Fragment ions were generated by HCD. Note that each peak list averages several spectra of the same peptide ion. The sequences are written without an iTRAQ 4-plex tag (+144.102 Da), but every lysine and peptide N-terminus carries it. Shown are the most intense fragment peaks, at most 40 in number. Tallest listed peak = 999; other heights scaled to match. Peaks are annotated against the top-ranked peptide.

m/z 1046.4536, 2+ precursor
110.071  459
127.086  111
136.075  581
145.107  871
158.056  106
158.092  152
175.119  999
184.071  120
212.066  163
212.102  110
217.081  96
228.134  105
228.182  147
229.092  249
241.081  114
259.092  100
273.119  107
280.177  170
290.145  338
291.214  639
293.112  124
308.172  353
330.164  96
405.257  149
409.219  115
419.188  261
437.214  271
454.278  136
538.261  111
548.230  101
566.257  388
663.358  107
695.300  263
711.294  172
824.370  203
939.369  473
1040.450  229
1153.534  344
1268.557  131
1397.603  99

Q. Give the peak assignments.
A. 175.12 [y1 +R], 290.15 [y2 +D], 419.19 [y3 +E], 548.23 [y4 +E], 711.29 [y5 +Y], 1040.45 [y8 +SEI], 1153.53 [y9 +I], 1397.60 [y11 +ED], 308.17 [b1 +Y], 437.21 [b2 +E], 566.26 [b3 +E], 695.30 [b4 +E], 939.37 [b6 +ED], 158.09 [y1-NH3], 273.12 [y2-NH3], 280.18 [a1], 409.22 [a2], 538.26 [a3], 217.08 [int. SE], 241.08 [int. EE-H2O], 259.09 [int. EE], 293.11 [int. YE], 330.16 [int. ISE], 136.08 [imm. Y], 145.11 [intact tag]

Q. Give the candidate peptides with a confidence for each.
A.
  YEEEEDISEIYEEDR | 99%